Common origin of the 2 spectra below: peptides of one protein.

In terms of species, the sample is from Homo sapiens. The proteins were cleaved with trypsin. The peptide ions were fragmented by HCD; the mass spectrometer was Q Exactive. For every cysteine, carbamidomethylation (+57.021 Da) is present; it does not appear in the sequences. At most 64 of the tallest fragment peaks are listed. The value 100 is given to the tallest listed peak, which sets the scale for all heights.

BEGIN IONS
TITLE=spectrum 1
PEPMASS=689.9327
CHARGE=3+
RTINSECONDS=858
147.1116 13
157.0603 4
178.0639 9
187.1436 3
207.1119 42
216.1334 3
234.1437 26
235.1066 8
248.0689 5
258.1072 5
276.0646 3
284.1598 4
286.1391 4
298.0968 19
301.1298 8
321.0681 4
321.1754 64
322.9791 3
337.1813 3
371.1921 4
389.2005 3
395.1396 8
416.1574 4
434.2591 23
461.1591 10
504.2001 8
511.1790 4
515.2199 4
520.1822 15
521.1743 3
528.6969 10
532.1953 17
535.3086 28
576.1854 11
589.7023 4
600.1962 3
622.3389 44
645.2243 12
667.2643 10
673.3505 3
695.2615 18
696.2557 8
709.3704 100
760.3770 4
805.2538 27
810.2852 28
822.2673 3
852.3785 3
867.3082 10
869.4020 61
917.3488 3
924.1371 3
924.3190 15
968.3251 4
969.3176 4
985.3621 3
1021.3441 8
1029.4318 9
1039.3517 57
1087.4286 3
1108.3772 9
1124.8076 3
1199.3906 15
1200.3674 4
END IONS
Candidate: AYCHYDGGDCCSSTLSSK
Reliability: 99%
Assignments: 147.1116 -> y(1), 234.1437 -> y(2), 321.1754 -> y(3), 434.2591 -> y(4), 535.3086 -> y(5), 622.3389 -> y(6), 709.3704 -> y(7), 869.4020 -> y(8), 1029.4318 -> y(9), 515.2199 -> y(9)^2, 917.3488 -> y(16)^2, 235.1066 -> b(2), 395.1396 -> b(3), 532.1953 -> b(4), 695.2615 -> b(5), 810.2852 -> b(6), 867.3082 -> b(7), 924.3190 -> b(8), 1039.3517 -> b(9), 520.1822 -> b(9)^2, 1199.3906 -> b(10), 600.1962 -> b(10)^2, 216.1334 -> y(2)-H2O, 852.3785 -> y(8)-NH3, 1021.3441 -> b(9)-H2O, 511.1790 -> b(9)-H2O^2, 207.1119 -> a(2), 504.2001 -> a(4), 667.2643 -> a(5), 248.0689 -> internal CS, 276.0646 -> internal DC, 298.0968 -> internal CH, 301.1298 -> internal HY, 321.0681 -> internal CC, 389.2005 -> internal SSTL, 416.1574 -> internal HYD, 461.1591 -> internal YCH, 576.1854 -> internal CHYD

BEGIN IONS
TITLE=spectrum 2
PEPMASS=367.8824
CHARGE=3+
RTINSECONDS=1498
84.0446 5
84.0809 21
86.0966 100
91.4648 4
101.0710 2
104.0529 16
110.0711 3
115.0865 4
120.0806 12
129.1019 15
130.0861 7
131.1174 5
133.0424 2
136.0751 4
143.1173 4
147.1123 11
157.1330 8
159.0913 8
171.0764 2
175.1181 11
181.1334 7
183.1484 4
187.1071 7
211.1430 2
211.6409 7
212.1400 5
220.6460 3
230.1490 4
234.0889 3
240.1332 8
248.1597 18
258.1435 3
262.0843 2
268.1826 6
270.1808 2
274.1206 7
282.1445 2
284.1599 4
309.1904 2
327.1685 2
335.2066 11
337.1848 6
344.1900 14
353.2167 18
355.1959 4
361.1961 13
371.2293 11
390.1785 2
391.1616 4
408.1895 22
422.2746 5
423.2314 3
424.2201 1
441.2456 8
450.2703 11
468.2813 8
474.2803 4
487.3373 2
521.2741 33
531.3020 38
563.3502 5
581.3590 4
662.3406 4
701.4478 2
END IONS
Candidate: EKLPILCTK
Reliability: 99%
Assignments: 147.1123 -> y(1), 248.1597 -> y(2), 408.1895 -> y(3), 521.2741 -> y(4), 258.1435 -> b(2), 371.2293 -> b(3), 468.2813 -> b(4), 581.3590 -> b(5), 129.1019 -> y(1)-H2O, 130.0861 -> y(1)-NH3, 390.1785 -> y(3)-H2O, 391.1616 -> y(3)-NH3, 240.1332 -> b(2)-H2O, 353.2167 -> b(3)-H2O, 450.2703 -> b(4)-H2O, 563.3502 -> b(5)-H2O, 230.1490 -> a(2), 183.1484 -> internal LP-CO, 211.1430 -> internal LP, 234.0889 -> internal CT-CO, 262.0843 -> internal CT, 274.1206 -> internal LC, 84.0446 -> imm. E-H2O, 84.0809 -> imm. K-NH3, 86.0966 -> imm. L/I, 133.0424 -> imm. C(cam)

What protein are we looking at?
Pappalysin-2 (PAPPA2, Q9BXP8).